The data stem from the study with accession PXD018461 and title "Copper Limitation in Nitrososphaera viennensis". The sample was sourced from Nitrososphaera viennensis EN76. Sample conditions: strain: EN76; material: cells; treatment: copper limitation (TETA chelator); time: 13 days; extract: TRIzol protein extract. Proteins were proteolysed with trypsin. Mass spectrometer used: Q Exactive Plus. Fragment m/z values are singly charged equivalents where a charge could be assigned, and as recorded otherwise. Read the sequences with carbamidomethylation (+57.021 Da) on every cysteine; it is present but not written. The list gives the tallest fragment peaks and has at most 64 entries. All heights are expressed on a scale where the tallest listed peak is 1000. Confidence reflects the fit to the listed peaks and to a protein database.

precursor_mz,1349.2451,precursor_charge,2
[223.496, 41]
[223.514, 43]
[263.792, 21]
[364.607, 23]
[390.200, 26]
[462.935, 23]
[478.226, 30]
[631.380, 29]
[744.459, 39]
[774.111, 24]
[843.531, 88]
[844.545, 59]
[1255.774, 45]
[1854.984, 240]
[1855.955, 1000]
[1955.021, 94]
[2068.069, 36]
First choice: IKFEILVPDAQLDQVIQAVVESSR
How sure: 0.60
Fragment ions: 390.200 (int FEI); 478.226 (y4); 631.380 (b5); 744.459 (b6); 843.531 (b7)